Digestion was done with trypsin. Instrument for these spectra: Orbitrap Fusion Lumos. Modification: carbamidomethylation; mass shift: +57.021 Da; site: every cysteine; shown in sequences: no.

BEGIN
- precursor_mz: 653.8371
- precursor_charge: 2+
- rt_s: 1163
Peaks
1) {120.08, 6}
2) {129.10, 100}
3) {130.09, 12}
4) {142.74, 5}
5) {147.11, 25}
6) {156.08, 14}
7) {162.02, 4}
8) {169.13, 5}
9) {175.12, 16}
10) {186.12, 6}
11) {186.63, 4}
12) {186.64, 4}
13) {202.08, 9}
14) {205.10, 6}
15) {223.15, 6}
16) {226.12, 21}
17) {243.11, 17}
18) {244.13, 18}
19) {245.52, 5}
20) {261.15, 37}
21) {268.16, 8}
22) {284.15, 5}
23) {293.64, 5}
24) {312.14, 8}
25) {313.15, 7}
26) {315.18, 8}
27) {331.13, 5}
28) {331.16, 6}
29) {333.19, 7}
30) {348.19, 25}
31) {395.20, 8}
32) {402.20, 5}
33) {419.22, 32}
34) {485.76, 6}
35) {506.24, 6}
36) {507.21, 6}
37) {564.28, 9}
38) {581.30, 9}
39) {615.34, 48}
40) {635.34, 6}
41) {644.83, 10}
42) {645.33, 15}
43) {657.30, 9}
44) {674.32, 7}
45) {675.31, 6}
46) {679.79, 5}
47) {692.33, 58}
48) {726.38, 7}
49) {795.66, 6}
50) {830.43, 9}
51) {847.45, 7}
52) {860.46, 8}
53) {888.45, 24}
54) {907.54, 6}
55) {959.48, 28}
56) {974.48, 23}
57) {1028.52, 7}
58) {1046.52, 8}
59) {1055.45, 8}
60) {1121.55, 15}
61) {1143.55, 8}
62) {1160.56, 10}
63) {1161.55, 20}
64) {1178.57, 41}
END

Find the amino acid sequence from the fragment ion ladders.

Taking the precursor at m/z 653.8371 with its charge of 2+, we get a neutral mass of 1305.660 Da.

y ions read from the C-terminal end; the starting point is water plus a proton (19.018):
y1 147.11: +128.09 = K
y2 261.15: +114.04 = N
y3 348.19: +87.04 = S
y4 419.22: +71.03 = A
y6 615.34: +196.12 = a gap that fits P + V (order open)
y8 830.43: +215.09 = a gap that fits N + T, or Q + S (order open)
y10 974.48: +144.05 = a gap that fits G + S (order open)
y11 1121.55: +147.07 = F
y12 1178.57: +57.02 = G
Mass difference, last y ion to MH+: 128.10 = K

b ladder, starting at 1.007 for a proton, read from the N-terminus:
b2 186.12: +185.11 = a gap that fits G + K (order open)
b3 333.19: +147.07 = F
b ion 564.28: +231.09 = an open gap
b ion 692.33: +128.05 = Q
b ion 888.45: +196.12 = a gap that fits P + V (order open)
b ion 959.48: +71.03 = A
b ion 1046.52: +87.04 = S
b ion 1160.56: +114.04 = N
End of the b ladder to MH+ - H2O: 128.10 = K

Given the precursor mass, the b ion at 564.28 and the y ion at 830.43 break bonds that are 87.04 apart: S

Sequence with mass gaps: KGF[144.05 Da]SQ[196.12 Da]ASNK.

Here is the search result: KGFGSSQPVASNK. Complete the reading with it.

GS weighs 144.053, for the gap of 144.05.
PV weighs 196.121, for the gap of 196.12.
Peptide mass: 1305.668 Da (calculated).

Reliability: 99%
Peak assignments:
imm(F)	120.08
y1-H2O+	129.10
y1-NH3+	130.09
y1+	147.11
b2+	186.12
internal SN	202.08
internal GF	205.10
internal QP	226.12
y2-NH3+	244.13
y2+	261.15
internal PVA	268.16
internal SQP	313.15
b3-H2O+	315.18
y3-NH3+	331.16
b3+	333.19
y3+	348.19
b8++	395.20
y4-NH3+	402.20
y4+	419.22
b6+	564.28
y6+	615.34
p-H2O++	644.83
p-NH3++	645.33
b7-H2O+	674.32
b7-NH3+	675.31
b7+	692.33
y7-NH3+	726.38
y8+	830.43
a9+	860.46
b9+	888.45
b10+	959.48
y10+	974.48
b11-H2O+	1028.52
b11+	1046.52
y11+	1121.55
b12+	1160.56
y12-NH3+	1161.55
y12+	1178.57